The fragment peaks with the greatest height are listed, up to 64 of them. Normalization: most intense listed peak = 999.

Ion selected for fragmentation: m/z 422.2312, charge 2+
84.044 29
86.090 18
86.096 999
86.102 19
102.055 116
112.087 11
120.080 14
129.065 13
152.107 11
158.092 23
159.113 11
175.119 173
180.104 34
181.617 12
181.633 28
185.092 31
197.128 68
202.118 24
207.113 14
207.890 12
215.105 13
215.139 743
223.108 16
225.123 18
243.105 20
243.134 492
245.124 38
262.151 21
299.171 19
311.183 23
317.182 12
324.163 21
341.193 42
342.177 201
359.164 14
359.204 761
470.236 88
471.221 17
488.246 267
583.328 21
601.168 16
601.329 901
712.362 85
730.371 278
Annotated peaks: 84.044 imm(E-H2O) | 86.096 imm(L/I) | 102.055 imm(E) | 112.087 imm(R-NH3) | 158.092 y1-NH3 | 175.119 y1 | 185.092 int. PS | 215.139 a2 | 225.123 b2-H2O | 243.134 b2 | 245.124 y2-NH3 | 262.151 y2 | 341.193 y3-H2O | 342.177 y3-NH3 | 359.204 y3 | 470.236 y4-H2O | 471.221 y4-NH3 | 488.246 y4 | 601.329 y5 | 712.362 y6-H2O | 730.371 y6
Interpretation: LEIEPSR, 99%
PTMs: none
Error: -2.3 ppm
Order not fixed by the main ion series: none

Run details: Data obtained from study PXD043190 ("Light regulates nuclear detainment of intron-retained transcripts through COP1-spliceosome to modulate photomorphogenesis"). The sample derives from Arabidopsis thaliana. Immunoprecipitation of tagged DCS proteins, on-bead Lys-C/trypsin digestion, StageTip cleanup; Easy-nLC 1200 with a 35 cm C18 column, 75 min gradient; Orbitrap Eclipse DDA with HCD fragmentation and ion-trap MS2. Sample details: genotype: DCS2 overexpression (YFP tag); treatment: immunoprecipitation bait DCS2 (YFP tag). Cleaved with trypsin. Precursors were fragmented using HCD.